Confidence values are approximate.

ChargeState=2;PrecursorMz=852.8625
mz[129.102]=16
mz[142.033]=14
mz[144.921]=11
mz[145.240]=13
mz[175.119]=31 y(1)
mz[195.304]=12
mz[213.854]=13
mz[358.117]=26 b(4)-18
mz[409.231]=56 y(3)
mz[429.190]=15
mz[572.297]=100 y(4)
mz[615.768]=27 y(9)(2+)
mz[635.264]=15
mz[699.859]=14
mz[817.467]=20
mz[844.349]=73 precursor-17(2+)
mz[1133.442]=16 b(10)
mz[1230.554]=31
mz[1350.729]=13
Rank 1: C[Carbamidomethyl]GGTVHENYDYPHR, 0.90
Calculated mass: 1703.7111 Da
Precursor mass error: -0.4 ppm
Bond coverage: 4 of 13
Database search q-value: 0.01
From protein: Dyp-type peroxidase (TRIADDRAFT_20245, B3RLX2)
Neutral mass: 1703.710 Da

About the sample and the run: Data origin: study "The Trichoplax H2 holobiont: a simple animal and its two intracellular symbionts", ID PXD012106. In terms of species, the sample is from Trichoplax sp. H2. The sample: material: whole animals. The digesting enzyme was trypsin. These are HCD spectra acquired on Q Exactive.